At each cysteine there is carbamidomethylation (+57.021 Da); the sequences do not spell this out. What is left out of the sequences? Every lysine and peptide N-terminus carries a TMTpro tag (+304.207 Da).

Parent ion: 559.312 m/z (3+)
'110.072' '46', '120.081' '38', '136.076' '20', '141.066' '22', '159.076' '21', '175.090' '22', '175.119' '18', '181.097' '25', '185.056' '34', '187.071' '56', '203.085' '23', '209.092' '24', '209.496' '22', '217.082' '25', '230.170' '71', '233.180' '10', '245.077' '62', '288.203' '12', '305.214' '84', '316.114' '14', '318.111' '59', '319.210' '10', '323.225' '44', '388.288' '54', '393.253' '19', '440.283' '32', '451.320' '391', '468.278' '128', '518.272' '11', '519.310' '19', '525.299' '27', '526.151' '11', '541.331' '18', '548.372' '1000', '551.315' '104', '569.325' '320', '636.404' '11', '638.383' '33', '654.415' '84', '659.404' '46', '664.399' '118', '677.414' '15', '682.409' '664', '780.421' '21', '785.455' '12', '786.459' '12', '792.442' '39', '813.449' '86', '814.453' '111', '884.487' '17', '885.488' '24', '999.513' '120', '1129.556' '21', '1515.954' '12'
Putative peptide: YTLMADEPK
ID confidence: secure
Modifications: only the fixed ones | Bond coverage: 8 of 8 | Source protein: Titin (TTN, A0A9F5I8Y1) | Protein positions: 4460-4468 | Precursor neutral mass: 1674.914 Da | Order not shown by the fragments: none
Peak labels:
m/z 136.076: imm(Y)
m/z 159.076: int. AD-CO
m/z 175.090: int. MA-CO
m/z 187.071: int. AD
m/z 203.085: int. MA
m/z 217.082: int. DE-CO
m/z 245.077: int. DE
m/z 305.214: cleaved tag
m/z 316.114: int. ADE
m/z 318.111: int. MAD
m/z 440.283: a1
m/z 451.320: y1
m/z 468.278: b1
m/z 541.331: a2
m/z 548.372: y2
m/z 551.315: b2-H2O
m/z 569.325: b2
m/z 654.415: a3
m/z 659.404: y3-H2O
m/z 664.399: b3-H2O
m/z 677.414: y3
m/z 682.409: b3
m/z 785.455: a4
m/z 786.459: a4 M+1
m/z 792.442: y4
m/z 813.449: b4
m/z 884.487: b5
m/z 999.513: b6

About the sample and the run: This one is from Python bivittatus. Sample conditions: material: heart ventricle tissue; mixed: pooled feeding timepoints (TMT multiplex). Proteins were digested with trypsin. MS used: Q Exactive HF-X. These are deconvoluted peaks, so an ion of higher charge, the precursor included, can appear at its 1+ m/z.